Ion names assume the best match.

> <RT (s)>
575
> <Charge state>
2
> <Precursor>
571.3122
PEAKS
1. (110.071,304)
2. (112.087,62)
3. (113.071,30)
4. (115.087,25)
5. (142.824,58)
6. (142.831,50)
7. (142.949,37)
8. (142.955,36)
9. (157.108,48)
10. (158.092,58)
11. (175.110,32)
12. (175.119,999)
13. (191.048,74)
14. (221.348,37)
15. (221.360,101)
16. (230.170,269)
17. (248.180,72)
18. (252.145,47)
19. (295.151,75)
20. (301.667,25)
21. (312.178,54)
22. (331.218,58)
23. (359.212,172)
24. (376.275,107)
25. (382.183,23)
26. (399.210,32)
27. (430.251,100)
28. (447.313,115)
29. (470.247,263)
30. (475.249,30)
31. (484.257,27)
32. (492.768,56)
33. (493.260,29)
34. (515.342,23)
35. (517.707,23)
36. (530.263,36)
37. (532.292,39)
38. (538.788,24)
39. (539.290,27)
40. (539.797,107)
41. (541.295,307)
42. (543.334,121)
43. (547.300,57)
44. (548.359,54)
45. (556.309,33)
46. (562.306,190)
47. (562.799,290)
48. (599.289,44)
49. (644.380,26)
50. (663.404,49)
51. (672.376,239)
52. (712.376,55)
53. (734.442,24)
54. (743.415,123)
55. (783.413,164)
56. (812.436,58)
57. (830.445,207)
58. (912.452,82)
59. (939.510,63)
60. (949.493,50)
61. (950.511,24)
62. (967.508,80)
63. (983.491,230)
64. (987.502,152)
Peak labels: y1 = 175.119, y2 = 312.178, y3 = 399.210, y4 = 470.247, y5 = 599.289, y6 = 712.376, y7 = 783.413, b1 = 359.212, b2 = 430.251, b3 = 543.334, b4 = 672.376, b5 = 743.415, b6 = 830.445, b7 = 967.508, b7^2 = 484.257, y1-H2O = 157.108, y1-NH3 = 158.092, y2-NH3 = 295.151, y3-NH3 = 382.183, b6-H2O = 812.436, b7-H2O = 949.493, b7-H2O^2 = 475.249, a1 = 331.218, a3 = 515.342, a4 = 644.380, a7 = 939.510, precursor-H2O^2 = 562.306, precursor-NH3^2 = 562.799, H immonium = 110.071, R-NH3 immonium = 112.087, intact tag = 230.170
Sequence: (tmt)-EALEASHR
Reliability: 99%
Runners-up: none in contention
Mods: a TMT 6/10/11-plex tag on the N-terminus
Error: +0.7 ppm
Explained intensity: 66%
Bonds covered: 7 of 7
Protein: Response regulator (DQK91_04805, A0A6P1ZK73)
Residues: 44-51
Taxon: Oceanidesulfovibrio marinus
Neutral mass: 1140.610 Da

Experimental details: Species: Oceanidesulfovibrio marinus. Digested with trypsin. Fragment spectra were generated by HCD and measured on Q Exactive Plus.